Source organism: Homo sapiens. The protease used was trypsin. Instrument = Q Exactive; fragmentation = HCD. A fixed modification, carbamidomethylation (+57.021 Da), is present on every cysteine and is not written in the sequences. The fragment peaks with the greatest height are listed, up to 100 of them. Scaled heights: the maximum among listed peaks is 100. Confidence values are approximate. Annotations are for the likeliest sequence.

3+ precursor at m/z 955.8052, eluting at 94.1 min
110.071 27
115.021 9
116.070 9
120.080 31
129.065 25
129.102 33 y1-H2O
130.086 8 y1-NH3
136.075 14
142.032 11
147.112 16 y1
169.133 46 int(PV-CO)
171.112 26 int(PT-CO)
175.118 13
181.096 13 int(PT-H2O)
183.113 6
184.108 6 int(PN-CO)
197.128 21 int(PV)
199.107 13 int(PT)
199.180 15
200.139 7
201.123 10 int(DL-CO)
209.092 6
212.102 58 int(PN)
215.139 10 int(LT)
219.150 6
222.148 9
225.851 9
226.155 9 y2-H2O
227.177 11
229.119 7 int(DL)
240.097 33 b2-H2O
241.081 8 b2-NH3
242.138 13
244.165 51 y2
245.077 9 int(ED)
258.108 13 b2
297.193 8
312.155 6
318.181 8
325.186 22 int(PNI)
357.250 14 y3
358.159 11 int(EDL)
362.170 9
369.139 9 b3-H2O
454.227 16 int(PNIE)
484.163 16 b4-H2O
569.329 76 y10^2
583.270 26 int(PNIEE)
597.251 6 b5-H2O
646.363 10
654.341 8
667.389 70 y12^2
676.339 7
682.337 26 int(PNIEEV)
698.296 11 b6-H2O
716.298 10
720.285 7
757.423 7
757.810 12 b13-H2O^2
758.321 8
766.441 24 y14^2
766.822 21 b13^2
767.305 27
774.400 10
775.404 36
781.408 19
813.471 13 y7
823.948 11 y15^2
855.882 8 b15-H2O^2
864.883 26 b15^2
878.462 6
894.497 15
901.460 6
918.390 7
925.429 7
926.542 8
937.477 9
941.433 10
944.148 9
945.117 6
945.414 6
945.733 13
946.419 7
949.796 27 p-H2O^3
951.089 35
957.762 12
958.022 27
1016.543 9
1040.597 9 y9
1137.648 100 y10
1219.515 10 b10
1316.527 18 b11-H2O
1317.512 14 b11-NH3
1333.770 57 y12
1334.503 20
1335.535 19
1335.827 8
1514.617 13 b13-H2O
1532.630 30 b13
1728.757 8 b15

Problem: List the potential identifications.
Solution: EQEDLTKDMEDPTPVPNIEEVVLPK
Probability: 0.99

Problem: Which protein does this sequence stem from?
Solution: SWI/SNF complex subunit SMARCC1 (SMARCC1, Q92922), residues 363 to 387.

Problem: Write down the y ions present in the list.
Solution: y1, y2, y3, y7, y9, y10, y12, y14 and y15.

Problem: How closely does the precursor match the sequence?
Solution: The computed m/z is 955.8073; the error is therefore -2.2 ppm.

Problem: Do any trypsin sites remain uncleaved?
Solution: The chain stayed uncut after K7, which makes 1.